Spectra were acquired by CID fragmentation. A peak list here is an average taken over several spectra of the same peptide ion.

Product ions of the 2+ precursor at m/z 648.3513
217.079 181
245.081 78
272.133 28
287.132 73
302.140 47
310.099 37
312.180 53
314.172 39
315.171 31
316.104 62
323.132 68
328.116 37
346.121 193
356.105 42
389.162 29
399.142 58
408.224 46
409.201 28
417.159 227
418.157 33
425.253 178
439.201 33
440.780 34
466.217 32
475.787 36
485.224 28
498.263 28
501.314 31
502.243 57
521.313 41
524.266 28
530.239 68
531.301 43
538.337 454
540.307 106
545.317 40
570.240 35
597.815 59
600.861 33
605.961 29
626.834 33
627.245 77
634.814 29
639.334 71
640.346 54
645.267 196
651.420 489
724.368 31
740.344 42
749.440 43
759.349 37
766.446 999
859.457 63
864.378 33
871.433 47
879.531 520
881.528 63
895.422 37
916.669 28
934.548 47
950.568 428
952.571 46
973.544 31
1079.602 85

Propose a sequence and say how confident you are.
#1 TDEALDILLHR (very strong, 99%)

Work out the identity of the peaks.
y3 425.253 | y4 538.337 | y5 651.420 | y6 766.446 | y7 879.531 | y8 950.568 | y8^2+ 475.787 | y9 1079.602 | y9^2+ 540.307 | y10^2+ 597.815 | b2 217.079 | b3 346.121 | b4 417.159 | b5 530.239 | b6 645.267 | b8 871.433 | y3-17 408.224 | y4-17 521.313 | y9-18^2+ 531.301 | b4-18 399.142 | b6-18 627.245 | b7-18 740.344 | a4 389.162 | a5 502.243 | precursor-18^2+ 639.334 | int EAL 314.172 | int DEA 316.104 | b4 isotope 418.157

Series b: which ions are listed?
b2, b3, b4, b5, b6 and b8.

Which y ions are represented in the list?
y3, y4, y5, y6, y7, y8, y9 and y10.